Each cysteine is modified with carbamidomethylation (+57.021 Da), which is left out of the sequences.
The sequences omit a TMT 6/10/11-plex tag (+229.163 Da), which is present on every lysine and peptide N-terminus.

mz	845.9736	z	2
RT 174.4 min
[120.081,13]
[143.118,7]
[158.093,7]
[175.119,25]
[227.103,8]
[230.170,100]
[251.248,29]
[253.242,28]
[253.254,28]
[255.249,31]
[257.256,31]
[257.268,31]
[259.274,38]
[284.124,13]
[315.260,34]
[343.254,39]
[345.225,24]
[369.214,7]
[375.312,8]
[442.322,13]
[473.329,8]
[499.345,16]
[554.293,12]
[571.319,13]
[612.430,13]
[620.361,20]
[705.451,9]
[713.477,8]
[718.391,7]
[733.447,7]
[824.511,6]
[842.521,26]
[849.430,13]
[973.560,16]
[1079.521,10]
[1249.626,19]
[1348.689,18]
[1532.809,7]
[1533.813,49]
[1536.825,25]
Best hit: LVGLTEMFPEGLR
Reliability: secure
Modified residues: only the fixed ones; Calculated monoisotopic mass: 1689.9327 Da; Intensity explained: 55%; Protein: Mitochondrial import receptor subunit TOM22 homolog (MGAL_10B005520, A0A8B6HEI8); Protein positions: 9-21; Species: Mytilus galloprovincialis; Residues whose order the peaks leave open: P9-E10, G11-L12
Fragment assignments: immonium F = 120.081; y1-NH3 = 158.093; y1 = 175.119; PE internal = 227.103; intact tag = 230.170; PEG internal = 284.124; a1 = 315.260; b1 = 343.254; y3 = 345.225; b2 = 442.322; b3 = 499.345; y5-NH3 = 554.293; y5 = 571.319; b4 = 612.430; b5 = 713.477; y6 = 718.391; b6-H2O = 824.511; b6 = 842.521; y7 = 849.430; b7 = 973.560; y9 = 1079.521; y11 = 1249.626; y12 = 1348.689

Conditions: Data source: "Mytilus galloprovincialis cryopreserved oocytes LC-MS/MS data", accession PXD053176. This one is from Mytilus galloprovincialis. Experimental condition: material: oocytes; multiplexed conditions: seawater control, DMSO 1.5 M, ethylene glycol 1.5 M, each cryoprotectant with flash freezing or monitored slow freezing; fraction: 6. Enzyme used for proteolysis: trypsin. MS/MS acquired on LTQ Orbitrap Elite.